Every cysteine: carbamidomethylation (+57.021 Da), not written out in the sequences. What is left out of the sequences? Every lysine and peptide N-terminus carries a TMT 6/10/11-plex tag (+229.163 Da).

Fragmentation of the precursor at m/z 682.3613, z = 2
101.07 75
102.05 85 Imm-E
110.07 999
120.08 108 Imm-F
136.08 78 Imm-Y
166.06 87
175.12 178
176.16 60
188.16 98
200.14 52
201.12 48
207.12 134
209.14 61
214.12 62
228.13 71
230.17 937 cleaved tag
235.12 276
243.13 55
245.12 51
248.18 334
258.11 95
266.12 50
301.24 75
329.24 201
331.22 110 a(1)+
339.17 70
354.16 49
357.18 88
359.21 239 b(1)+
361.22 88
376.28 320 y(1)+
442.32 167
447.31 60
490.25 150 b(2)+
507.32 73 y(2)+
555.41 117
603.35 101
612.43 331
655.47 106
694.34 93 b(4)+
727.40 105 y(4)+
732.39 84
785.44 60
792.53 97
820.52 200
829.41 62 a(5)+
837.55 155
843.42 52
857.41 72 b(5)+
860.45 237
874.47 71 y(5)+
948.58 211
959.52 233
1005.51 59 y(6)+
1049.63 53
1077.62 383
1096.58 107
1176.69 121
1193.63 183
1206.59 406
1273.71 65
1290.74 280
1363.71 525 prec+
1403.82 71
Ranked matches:
1. EMFGYMK: 0.90
Modifications: only the fixed ones | Error: -0.1 ppm | Backbone bonds with an ion: 6 of 6 | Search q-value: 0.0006 | Precursor neutral mass: 1362.708 Da

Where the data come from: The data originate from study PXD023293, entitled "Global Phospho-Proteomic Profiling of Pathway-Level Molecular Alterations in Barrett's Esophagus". Source organism: Homo sapiens. Sample conditions: material: esophageal biopsy; multiplexed: Barrett's esophagus, paired adjacent normal and non-Barrett's control biopsies. Protease used: trypsin. The instrument in this experiment was Q Exactive HF-X. Fragments with a clear isotope pattern were recalculated as singly charged ions.